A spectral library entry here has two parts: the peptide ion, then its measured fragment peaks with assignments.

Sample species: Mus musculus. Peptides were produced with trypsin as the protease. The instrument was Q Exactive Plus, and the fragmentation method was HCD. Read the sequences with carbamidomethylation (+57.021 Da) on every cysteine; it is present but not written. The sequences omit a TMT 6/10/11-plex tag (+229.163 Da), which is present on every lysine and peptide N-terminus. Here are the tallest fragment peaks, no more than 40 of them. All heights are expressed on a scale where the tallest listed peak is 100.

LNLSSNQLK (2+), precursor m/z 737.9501
110.0713 32
173.1490 4
175.1184 6
176.1595 5
186.1525 4
188.1591 9
229.1664 4
230.1693 100 intact tag
248.1799 21
315.2584 18 a1
331.2171 4
343.2529 30 b1
376.2744 40 y1
414.2884 6
430.2849 7
456.3369 5
457.2955 22 b2
473.3268 4
477.3208 8
489.3579 8 y2
490.3175 4
542.3849 8 a3
543.3682 6
570.3816 8 b3
584.3956 5
657.4106 9 b4
674.4048 5
705.9092 7
706.4257 5
729.4427 12 parent-NH3++
818.4907 6 y5
820.4497 4
905.5197 9 y6
986.5460 8 b7
1099.6245 5 b8
1132.6475 7 y8
1300.7428 5
1316.7703 8
1317.7723 17
1320.7799 11
Est. probability: 0.99

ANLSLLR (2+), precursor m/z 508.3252
109.0761 7
110.0713 29
112.0869 7 immonium R-NH3
116.0706 9
120.0807 7
136.0753 8
156.1126 10
158.0918 18 y1-NH3
159.0907 5
175.1183 100 y1
176.1587 6
188.1586 6
230.1692 64 intact tag
248.1797 38
271.1753 13 y2-NH3
273.2114 9 a1
299.1802 9
301.2062 11 b1
315.2581 7
316.2613 7
343.2528 11
344.2559 14
350.9811 15
415.2488 22 b2
466.6340 6
490.3231 8
499.8184 6
500.3394 8 a3
528.3322 19 b3
563.3133 7
597.3520 17 b4-H2O
615.3639 55 b4
700.4481 10 a5
710.4374 9 b5-H2O
715.4422 8 y6
728.4476 31 b5
786.4790 6
857.5163 16
858.5157 26
860.5252 25
Est. probability: 0.99

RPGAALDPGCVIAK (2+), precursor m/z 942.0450
110.0712 2
138.0545 2
173.1490 2
188.1591 2
230.1691 29 intact tag
248.1795 2
259.0775 7
297.1552 2 int. PGAA
315.1106 4 int. PGC
341.2485 3
344.2475 19
347.1660 3
369.2426 8
376.2737 18 y1
386.2693 19 b1
414.1780 4 int. PGCV
447.3105 19 y2
455.7659 5 b7++
525.2631 4 int. PGAALD
527.2631 2 int. PGCVI
560.3940 9 y3
594.3530 2 b4-NH3
612.8180 2 b10++
654.4235 2
659.4642 3 y4
665.3917 2 b5-NH3
778.4734 2 b6-NH3
795.4997 2 b6
812.5248 4
813.5156 2
838.5414 9
893.4995 11 b7-NH3
909.5264 2
910.5253 100 b7
933.5333 10 parent-NH3++
973.5643 62 y7
1295.6979 2
1497.8230 5 y13
1724.9292 2
1725.9551 6
Est. probability: 0.99

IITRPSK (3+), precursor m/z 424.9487
100.0869 3
110.0711 3
112.0867 5 immonium R-NH3
115.0863 3
120.0805 3
158.0918 6
158.9633 10
164.9197 2
175.1181 12
188.1590 3
230.1691 27 intact tag
235.1720 3
241.1280 5
248.1792 4
280.6821 3 y3++
315.2578 7 a1
343.2523 12 b1
357.2441 5 b4++
376.2738 4 y1
380.9940 6
392.7636 100
406.9733 4
417.2519 2
428.3410 3 a2
442.2753 3
456.3358 14 b2
458.2925 10
463.3061 5 y2
465.7981 3 y6++
522.3405 2
527.3728 10
555.3583 2
557.3834 2 b3
557.8591 6
558.3569 13
560.3586 12 y3
610.4091 2
626.3959 4
627.3944 7
629.4029 6
Est. probability: 0.99

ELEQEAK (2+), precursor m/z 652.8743
110.0711 19
136.0751 28
158.0917 17
175.1180 33
176.1587 8
186.0863 15
188.1588 7
230.1690 100 intact tag
245.1793 7
246.1547 15
248.1794 8
263.1901 7
301.2055 7
331.2158 15 a1
359.2107 33 b1
376.2735 37 y1
379.1697 8
380.1738 12
429.2631 8
447.3106 19 y2
451.2456 7
472.2946 10 b2
479.2414 9
505.3170 8
560.2759 27
576.3535 8 y3
593.3204 7
601.3364 18 b3
631.3304 7
636.3261 15
644.3619 8 parent-NH3++
659.3426 12
704.4094 9 y4
729.3950 8 b4
822.4039 6
858.4326 14 b5
929.4723 8 b6
946.5386 10 y6
1146.6121 12
1147.6135 28
Est. probability: 0.99